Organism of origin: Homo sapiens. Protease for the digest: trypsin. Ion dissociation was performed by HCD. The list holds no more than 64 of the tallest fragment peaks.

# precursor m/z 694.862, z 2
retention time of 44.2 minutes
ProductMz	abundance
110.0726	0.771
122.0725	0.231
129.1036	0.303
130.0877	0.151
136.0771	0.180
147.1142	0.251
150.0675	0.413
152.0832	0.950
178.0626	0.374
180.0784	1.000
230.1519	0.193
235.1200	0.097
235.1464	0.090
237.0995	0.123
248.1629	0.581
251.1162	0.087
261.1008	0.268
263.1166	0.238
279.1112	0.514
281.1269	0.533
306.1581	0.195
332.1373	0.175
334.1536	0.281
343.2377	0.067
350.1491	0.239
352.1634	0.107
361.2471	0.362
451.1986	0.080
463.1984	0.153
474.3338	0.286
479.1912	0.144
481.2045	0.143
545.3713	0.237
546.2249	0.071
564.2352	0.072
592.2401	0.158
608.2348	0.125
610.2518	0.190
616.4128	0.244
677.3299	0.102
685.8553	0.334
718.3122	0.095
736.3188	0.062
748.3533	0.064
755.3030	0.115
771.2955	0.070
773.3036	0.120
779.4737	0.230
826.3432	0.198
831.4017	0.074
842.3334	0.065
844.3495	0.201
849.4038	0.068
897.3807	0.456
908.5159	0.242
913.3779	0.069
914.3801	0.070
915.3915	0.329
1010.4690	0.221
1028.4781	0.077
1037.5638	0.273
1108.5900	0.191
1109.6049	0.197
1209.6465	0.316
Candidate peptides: {"(+42.01)-HTAEEYAALLTK": "99%"}
PTMs: acetylation on the N-terminus | Theoretical neutral mass: 1387.6983 Da | Matched intensity: 71% | Order taken from the database: none
Identified fragments: 180.0784 [b1+] | 152.0832 [a1+] | 110.0726 [imm. H] | 248.1629 [y2+] | 281.1269 [b2+] | 897.3807 [b8-H2O+] | 361.2471 [y3+] | 685.8553 [precursor-H2O++] | 915.3915 [b8+] | 1209.6465 [y11+] | 129.1036 [y1-H2O+] | 474.3338 [y4+] | 334.1536 [b3-H2O+] | 1037.5638 [y9+] | 147.1142 [y1+] | 616.4128 [y6+] | 908.5159 [y8+] | 263.1166 [b2-H2O+] | 545.3713 [y5+] | 779.4737 [y7+] | 1010.4690 [b9-H2O+] | 844.3495 [b7+] | 826.3432 [b7-H2O+] | 230.1519 [y2-H2O+] | 1108.5900 [y10+] | 610.2518 [b5+] | 136.0771 [imm. Y] | 592.2401 [b5-H2O+] | 463.1984 [b4-H2O+] | 130.0877 [y1-NH3+] | 481.2045 [b4+] | 755.3030 [b6-H2O+] | 352.1634 [b3+] | 1028.4781 [b9+] | 343.2377 [y3-H2O+]